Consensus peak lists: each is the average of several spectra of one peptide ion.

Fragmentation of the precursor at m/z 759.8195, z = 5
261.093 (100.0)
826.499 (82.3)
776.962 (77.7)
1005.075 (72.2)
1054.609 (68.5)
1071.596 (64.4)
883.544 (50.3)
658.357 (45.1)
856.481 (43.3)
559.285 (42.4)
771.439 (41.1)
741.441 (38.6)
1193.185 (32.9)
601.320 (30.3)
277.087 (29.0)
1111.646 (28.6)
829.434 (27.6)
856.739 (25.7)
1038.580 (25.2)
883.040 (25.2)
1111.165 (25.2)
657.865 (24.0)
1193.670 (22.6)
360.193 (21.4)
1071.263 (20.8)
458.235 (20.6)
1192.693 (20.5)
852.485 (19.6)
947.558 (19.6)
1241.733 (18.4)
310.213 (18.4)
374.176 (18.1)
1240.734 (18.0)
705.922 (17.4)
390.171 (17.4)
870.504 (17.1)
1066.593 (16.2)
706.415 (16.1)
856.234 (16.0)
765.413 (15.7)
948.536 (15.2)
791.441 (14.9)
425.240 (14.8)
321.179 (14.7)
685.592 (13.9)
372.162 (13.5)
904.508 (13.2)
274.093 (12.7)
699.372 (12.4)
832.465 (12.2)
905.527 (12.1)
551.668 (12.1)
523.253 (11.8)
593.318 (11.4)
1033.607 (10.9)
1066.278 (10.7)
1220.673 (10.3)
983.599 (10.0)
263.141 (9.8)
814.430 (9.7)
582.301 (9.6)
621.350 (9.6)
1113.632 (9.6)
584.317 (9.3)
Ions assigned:
277.087 b2
310.213 PIV internal
321.179 y3
372.162 b3-H2O
390.171 b3
425.240 PIVD internal
458.235 y4
559.285 y5
582.301 b5-H2O
658.357 y6
699.372 b6
705.922 y13++
706.415 y13++ 13C
741.441 y14++
771.439 y7
776.962 y15++
826.499 y16++
870.504 y8
883.040 y17++
883.544 y17++ 13C
947.558 y18++
983.599 y9
1005.075 y19++
1054.609 y20++
1111.165 y21++
1192.693 y22++
1193.185 y22++ 13C
1193.670 y22++ 13C2
1240.734 y11
1241.733 y11 13C
Ranked matches:
1. EM[Oxidation]LPIVDKPMIQYIVDEIVAAGIKEIVLVTHSSK: fairly high, 95%
Elemental formula: C172H288N40O51S2; Theoretical neutral mass: 3794.0614 Da; Residues whose order the peaks leave open: E1-M2, P4-V6, D7-Q12, G22-I23, K24-E25, S32-K34

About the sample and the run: Species: Escherichia coli. Spectra were acquired by HCD fragmentation.